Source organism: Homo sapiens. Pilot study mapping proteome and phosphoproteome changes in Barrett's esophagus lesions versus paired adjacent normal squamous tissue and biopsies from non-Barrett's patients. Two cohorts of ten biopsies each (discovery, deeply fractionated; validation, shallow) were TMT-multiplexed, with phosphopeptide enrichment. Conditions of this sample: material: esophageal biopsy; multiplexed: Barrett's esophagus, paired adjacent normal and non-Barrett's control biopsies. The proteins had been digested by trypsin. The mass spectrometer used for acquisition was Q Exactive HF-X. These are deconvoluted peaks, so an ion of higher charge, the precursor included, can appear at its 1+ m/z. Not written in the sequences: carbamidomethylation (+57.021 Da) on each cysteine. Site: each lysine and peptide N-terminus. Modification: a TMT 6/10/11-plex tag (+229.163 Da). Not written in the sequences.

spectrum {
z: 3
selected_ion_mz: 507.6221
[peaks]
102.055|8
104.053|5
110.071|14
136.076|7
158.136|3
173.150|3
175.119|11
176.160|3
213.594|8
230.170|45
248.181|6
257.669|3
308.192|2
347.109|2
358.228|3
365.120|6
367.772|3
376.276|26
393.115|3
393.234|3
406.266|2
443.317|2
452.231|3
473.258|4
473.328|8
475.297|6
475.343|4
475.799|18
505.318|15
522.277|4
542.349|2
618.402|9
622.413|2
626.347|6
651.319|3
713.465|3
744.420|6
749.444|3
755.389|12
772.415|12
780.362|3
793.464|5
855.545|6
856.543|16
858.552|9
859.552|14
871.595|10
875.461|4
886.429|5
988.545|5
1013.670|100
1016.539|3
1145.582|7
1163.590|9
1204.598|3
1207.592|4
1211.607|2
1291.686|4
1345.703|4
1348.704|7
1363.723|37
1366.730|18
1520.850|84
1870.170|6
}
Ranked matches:
1) QREEMLEK	0.99
PTMs: only the fixed ones | Molecular formula: C59[13C]8H115N15[15N]2O20S | Precursor mass error: +0.7 ppm | Matched intensity: 40% | Cleavages seen: 6 of 7 | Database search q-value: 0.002 | Observed mass: 1519.844 Da
Ion assignments: 102.055 (E immonium); 104.053 (M immonium); 230.170 (cleaved tag); 257.669 (b2^2+); 358.228 (b1); 376.276 (y1); 452.231 (b5^2+); 505.318 (y2); 618.402 (y3); 626.347 (b3-17); 744.420 (a4); 749.444 (y4); 755.389 (b4-17); 772.415 (b4); 886.429 (b5-17); 988.545 (a6); 1016.539 (b6); 1145.582 (b7); 1520.850 (parent)